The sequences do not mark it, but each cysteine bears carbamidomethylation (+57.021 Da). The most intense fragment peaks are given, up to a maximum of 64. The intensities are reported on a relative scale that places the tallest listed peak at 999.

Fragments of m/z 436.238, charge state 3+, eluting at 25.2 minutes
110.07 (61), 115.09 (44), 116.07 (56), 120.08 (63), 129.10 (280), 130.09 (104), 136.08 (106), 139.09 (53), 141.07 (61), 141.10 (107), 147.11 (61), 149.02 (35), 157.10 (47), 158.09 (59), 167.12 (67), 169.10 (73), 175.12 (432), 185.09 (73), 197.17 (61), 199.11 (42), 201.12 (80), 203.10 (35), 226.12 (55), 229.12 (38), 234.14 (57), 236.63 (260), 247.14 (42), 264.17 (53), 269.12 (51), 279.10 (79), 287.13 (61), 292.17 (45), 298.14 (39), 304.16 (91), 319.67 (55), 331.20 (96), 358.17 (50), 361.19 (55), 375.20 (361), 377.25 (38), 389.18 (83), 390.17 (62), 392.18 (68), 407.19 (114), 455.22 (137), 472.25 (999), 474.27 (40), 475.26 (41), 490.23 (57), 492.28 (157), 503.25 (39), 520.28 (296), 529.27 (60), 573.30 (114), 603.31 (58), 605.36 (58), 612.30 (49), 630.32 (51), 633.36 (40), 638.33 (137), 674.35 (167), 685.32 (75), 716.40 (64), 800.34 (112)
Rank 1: KYDIITTPAER (0.99)
Molecular formula: C58H95N15O19
Theoretical neutral mass: 1305.6929 Da
Matched intensity: 68%
Bond coverage: 9 of 10
Protein match: Membrane protein FAM174B (FAM174B, Q3ZCQ3)
Organism: Homo sapiens
Measured neutral mass: 1305.692 Da
Order taken from the database: K1-Y2
Annotated peaks:
175.12 y1
304.16 y2
375.20 y3
472.25 y4
236.63 y4²⁺
573.30 y5
674.35 y6
292.17 b2
407.19 b3
520.28 b4
633.36 b5
158.09 y1-NH3
287.13 y2-NH3
358.17 y3-NH3
455.22 y4-NH3
389.18 b3-H2O
390.17 b3-NH3
503.25 b4-NH3
716.40 b6-H2O
264.17 a2
492.28 a4
605.36 a5
141.10 internal PA-CO
169.10 internal PA
185.09 internal TT-H2O
199.11 internal TP
201.12 internal DI-CO
203.10 internal TT
229.12 internal DI
279.10 internal YD
298.14 internal PAE
392.18 internal YDI
136.08 immonium Y

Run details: Taxon: Homo sapiens. Conditions of this sample: strain: HUVEC (primary human umbilical vein endothelial cells); material: endothelial cells; extract: cytoplasmic protein fraction; treatment: untreated control; method: Q Exactive, data-dependent acquisition, label-free. The digesting enzyme was trypsin. Method used for fragmentation: HCD.